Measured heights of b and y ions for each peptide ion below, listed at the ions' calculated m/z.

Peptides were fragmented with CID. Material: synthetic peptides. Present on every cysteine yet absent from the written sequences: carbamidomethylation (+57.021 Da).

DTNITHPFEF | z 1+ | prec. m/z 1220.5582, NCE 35
• 682.32|100 <b6>
• 1055.48|49 <b9>
• 539.25|29 <y4>
• 926.44|19 <b8>
• 777.36|18 <y6>
• 676.31|16 <y5>
• 1105.53|13 <y9>
• 545.26|13 <b5>
• 779.37|10 <b7>
• 444.21|7 <b4>
• 890.44|5 <y7>
• 1004.48|5 <y8>
• 442.20|4 <y3>

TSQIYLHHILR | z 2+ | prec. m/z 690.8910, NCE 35
• 951.55|100 <y7>
• 675.40|81 <y5>
• 538.35|64 <y4>
• 788.49|53 <y6>
• 843.44|29 <b7>
• 1064.64|25 <y8>
• 596.85|18 <y9(2+)>
• 1206.66|15 <b10>
• 532.82|15 <y8(2+)>
• 401.29|14 <y3>
• 640.37|14 <y10(2+)>
• 1093.58|14 <b9>
• 980.49|13 <b8>
• 430.23|10 <b4>
• 317.15|8 <b3>
• 593.29|8 <b5>
• 288.20|7 <y2>
• 476.28|7 <y7(2+)>
• 706.38|6 <b6>
• 1192.69|3 <y9>
• 547.29|3 <b9(2+)>
• 338.21|3 <y5(2+)>
• 603.84|3 <b10(2+)>
• 394.75|1 <y6(2+)>
• 490.75|1 <b8(2+)>
• 422.22|1 <b7(2+)>
• 1279.73|1 <y10>

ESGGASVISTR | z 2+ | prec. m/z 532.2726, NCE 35
• 476.28|100 <y4>
• 363.20|69 <y3>
• 662.38|48 <y6>
• 575.35|28 <y5>
• 276.17|10 <y2>
• 847.46|8 <y9>
• 588.26|7 <b7>
• 402.16|7 <b5>
• 424.24|5 <y9(2+)>
• 733.42|5 <y7>
• 701.35|5 <b8>
• 489.19|3 <b6>
• 790.44|3 <y8>
• 175.12|3 <y1>
• 467.75|3 <y10(2+)>
• 217.08|2 <b2>
• 788.38|2 <b9>
• 367.21|2 <y7(2+)>
• 331.12|1 <b4>
• 331.70|1 <y6(2+)>
• 274.10|1 <b3>
• 889.43|1 <b10>
• 395.72|1 <y8(2+)>
• 288.18|1 <y5(2+)>
• 934.50|1 <y10>

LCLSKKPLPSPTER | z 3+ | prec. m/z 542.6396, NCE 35
• 676.90|100 <y12(2+)>
• 686.35|65 <y6>
• 343.68|30 <y6(2+)>
• 502.26|29 <y4>
• 274.12|25 <b2>
• 896.48|20 <y8>
• 620.36|20 <y11(2+)>
• 756.91|15 <y13(2+)>
• 940.56|14 <b8>
• 512.79|11 <y9(2+)>
• 589.29|11 <y5>
• 470.79|9 <b8(2+)>
• 726.40|8 <b13(2+)>
• 414.24|7 <b7(2+)>
• 730.43|5 <b6>
• 576.84|5 <y10(2+)>
• 387.21|5 <b3>
• 405.21|4 <y3>
• 448.75|4 <y8(2+)>
• 611.35|3 <b11(2+)>
• 251.63|3 <y4(2+)>
• 827.48|3 <b7>
• 519.31|2 <b9(2+)>
• 175.12|2 <y1>
• 474.24|2 <b4>
• 602.33|2 <b5>
• 799.43|2 <y7>
• 1024.58|2 <y9>
• 562.83|1 <b10(2+)>
• 400.22|1 <y7(2+)>
• 304.16|1 <y2>
• 295.15|1 <y5(2+)>
• 365.72|1 <b6(2+)>
• 1037.62|1 <b9>
• 1124.65|1 <b10>
• 1239.71|1 <y11>

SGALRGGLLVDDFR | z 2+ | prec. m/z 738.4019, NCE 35
• 1154.62|100 <b12>
• 322.19|62 <y2>
• 1039.59|26 <b11>
• 437.21|12 <y3>
• 991.52|7 <y9>
• 924.56|4 <b10>
• 485.28|3 <b5>
• 651.31|2 <y5>
• 651.35|2 <b13(2+)>
• 1301.68|2 <b13>
• 764.39|2 <y6>
• 630.86|2 <y11(2+)>
• 825.49|2 <b9>
• 666.38|2 <y12(2+)>
• 934.50|1 <y8>
• 712.41|1 <b8>
• 552.24|1 <y4>
• 574.31|1 <y10(2+)>
• 877.48|1 <y7>
• 577.81|1 <b12(2+)>
• 542.30|1 <b6>
• 520.30|1 <b11(2+)>
• 599.33|1 <b7>
• 216.10|1 <b3>
• 356.71|1 <b8(2+)>
• 413.25|1 <b9(2+)>
• 439.24|1 <y7(2+)>
• 1147.62|1 <y10>
• 496.26|1 <y9(2+)>
• 1331.74|1 <y12>
• 300.17|1 <b7(2+)>
• 1388.76|1 <y13>

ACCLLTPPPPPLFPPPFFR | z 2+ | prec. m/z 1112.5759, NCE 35
• 1505.83|100 <y13>
• 753.42|66 <y13(2+)>
• 760.41|41 <y6>
• 1464.74|22 <b13>
• 719.32|19 <b6>
• 656.37|13 <y11(2+)>
• 1408.78|12 <y12>
• 1606.88|10 <y14>
• 607.84|6 <y10(2+)>
• 704.89|6 <y12(2+)>
• 1311.72|5 <y11>
• 1020.57|5 <y8>
• 907.48|4 <y7>
• 1214.67|4 <y10>
• 663.36|3 <y5>
• 1010.48|2 <b9>
• 618.27|2 <b5>
• 1317.67|2 <b12>
• 913.43|2 <b8>
• 803.94|2 <y14(2+)>
• 505.19|2 <b4>
• 816.37|2 <b7>
• 1719.96|2 <y15>
• 559.31|1 <y9(2+)>
• 1117.62|1 <y9>
• 1077.06|1 <y18(2+)>
• 392.11|1 <b3>
• 566.31|1 <y4>
• 1561.79|1 <b14>
• 469.26|1 <y3>
• 1833.05|1 <y16>
• 860.48|1 <y15(2+)>
• 1658.84|1 <b15>
• 322.19|1 <y2>

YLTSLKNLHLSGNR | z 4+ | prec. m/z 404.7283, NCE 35
• 447.25|100 <y12(3+)>
• 484.95|59 <y13(3+)>
• 433.22|9 <y4>
• 277.15|7 <b2>
• 546.30|4 <y5>
• 455.75|3 <y8(2+)>
• 395.23|3 <b10(3+)>
• 535.80|3 <b9(2+)>
• 413.57|3 <y11(3+)>
• 346.18|3 <y3>
• 273.65|2 <y5(2+)>
• 619.85|2 <y11(2+)>
• 576.34|2 <y10(2+)>
• 357.54|2 <b9(3+)>
• 519.79|2 <y9(2+)>
• 398.72|2 <y7(2+)>
• 346.86|1 <y9(3+)>
• 384.56|1 <y10(3+)>
• 443.25|1 <b12(3+)>
• 578.32|1 <b5>
• 424.24|1 <b11(3+)>
• 467.27|1 <b8(2+)>
• 481.26|1 <b13(3+)>
• 378.20|1 <b3>
• 173.60|1 <y3(2+)>
• 175.12|1 <y1>
• 670.38|1 <y12(2+)>
• 289.16|1 <y2>
• 353.71|1 <b6(2+)>
• 933.54|1 <b8>
• 465.23|1 <b4>
• 217.11|1 <y4(2+)>
• 228.46|1 <y6(3+)>
• 304.17|1 <y8(3+)>
• 592.35|1 <b10(2+)>
• 683.36|1 <y6>
• 664.37|1 <b12(2+)>
• 706.41|1 <b6>
• 820.46|1 <b7>
• 145.08|1 <y2(2+)>
• 796.44|1 <y7>
• 635.86|1 <b11(2+)>

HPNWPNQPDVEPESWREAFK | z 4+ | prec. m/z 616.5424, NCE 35
• 795.38|100 <y13(2+)>
• 530.59|45 <y13(3+)>
• 437.70|26 <b7(2+)>
• 535.24|13 <b4>
• 373.67|8 <b6(2+)>
• 874.40|7 <b7>
• 746.34|7 <b6>
• 746.86|7 <y12(2+)>
• 575.29|5 <y9(2+)>
• 643.64|4 <y16(3+)>
• 689.34|4 <y11(2+)>
• 573.28|4 <y14(3+)>
• 859.41|4 <y14(2+)>
• 235.12|3 <b2>
• 639.81|2 <y10(2+)>
• 632.29|2 <b5>
• 365.22|2 <y3>
• 486.23|1 <b8(2+)>
• 706.32|1 <b12(2+)>
• 316.65|1 <b5(2+)>
• 593.28|1 <b10(2+)>
• 351.51|1 <y8(3+)>
• 770.84|1 <b13(2+)>
• 743.68|1 <y18(3+)>
• 650.36|1 <y5>
• 700.32|1 <b17(3+)>
• 916.43|1 <y15(2+)>
• 814.36|1 <b14(2+)>
• 294.18|1 <y2>
• 776.03|1 <y19(3+)>
• 462.24|1 <y7(2+)>
• 349.16|1 <b3>
• 498.24|1 <y12(3+)>
• 268.12|1 <b4(2+)>
• 836.44|1 <y6>
• 657.30|1 <b16(3+)>
• 657.80|1 <b11(2+)>
• 383.86|1 <y9(3+)>
• 459.90|1 <y11(3+)>
• 494.26|1 <y4>
• 971.45|1 <b8>
• 1085.49|1 <b18(2+)>
• 1086.48|1 <b9>
• 308.50|1 <y7(3+)>
• 964.96|1 <y16(2+)>
• 1149.57|1 <y9>
• 923.47|1 <y7>
• 611.29|1 <y15(3+)>
• 985.45|1 <b16(2+)>
• 183.11|1 <y3(2+)>
• 1052.52|1 <y8>
• 175.08|1 <b3(2+)>
• 1377.68|1 <y11>
• 1314.59|1 <b11>

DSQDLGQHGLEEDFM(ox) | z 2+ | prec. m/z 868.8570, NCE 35
• 1180.52|100 <b11>
• 1309.57|95 <b12>
• 1178.48|80 <y10>
• 1051.48|78 <b10>
• 786.33|70 <b14(2+)>
• 1424.59|68 <b13>
• 1571.66|62 <b14>
• 313.12|36 <y2>
• 1291.56|31 <y11>
• 686.23|30 <y5>
• 428.15|30 <y3>
• 712.80|27 <b13(2+)>
• 767.83|26 <y13(2+)>
• 1406.59|25 <y12>
• 557.19|24 <y4>
• 559.24|19 <b5>
• 993.40|18 <y8>
• 446.15|13 <b4>
• 811.34|10 <y14(2+)>
• 881.37|10 <b8>
• 703.80|8 <y12(2+)>
• 856.34|6 <y7>
• 744.32|6 <b7>
• 938.40|5 <b9>
• 646.28|5 <y11(2+)>
• 616.26|4 <b6>
• 655.29|4 <b12(2+)>
• 1121.46|4 <y9>
• 799.32|3 <y6>
• 331.12|3 <b3>
• 590.77|2 <b11(2+)>
• 589.74|2 <y10(2+)>
• 526.24|1 <b10(2+)>
• 497.20|1 <y8(2+)>
• 561.23|1 <y9(2+)>
• 441.19|1 <b8(2+)>
• 1534.65|1 <y13>

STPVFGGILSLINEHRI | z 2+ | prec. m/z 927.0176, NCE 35
• 832.98|100 <y15(2+)>
• 1094.63|33 <y9>
• 981.55|32 <y8>
• 894.52|25 <y7>
• 861.47|24 <b16(2+)>
• 1321.76|21 <y12>
• 668.35|21 <y5>
• 781.43|18 <y6>
• 734.92|17 <y13(2+)>
• 1468.83|10 <y13>
• 1264.74|9 <y11>
• 425.26|9 <y3>
• 1207.72|6 <y10>
• 554.30|6 <y4>
• 883.50|5 <y16(2+)>
• 661.38|4 <y12(2+)>
• 759.40|4 <b8>
• 872.49|3 <b9>
• 1565.83|3 <b15>
• 783.42|3 <b15(2+)>
• 288.20|2 <y2>
• 1428.77|2 <b14>
• 1185.69|2 <b12>
• 604.36|2 <y10(2+)>
• 1299.73|2 <b13>
• 632.87|2 <y11(2+)>
• 532.28|1 <b5>
• 1567.90|1 <y14>
• 385.21|1 <b4>
• 784.45|1 <y14(2+)>
• 1664.95|1 <y15>
• 959.52|1 <b10>
• 589.30|1 <b6>
• 1072.60|1 <b11>
• 646.32|1 <b7>
• 286.14|1 <b3>
• 491.28|1 <y8(2+)>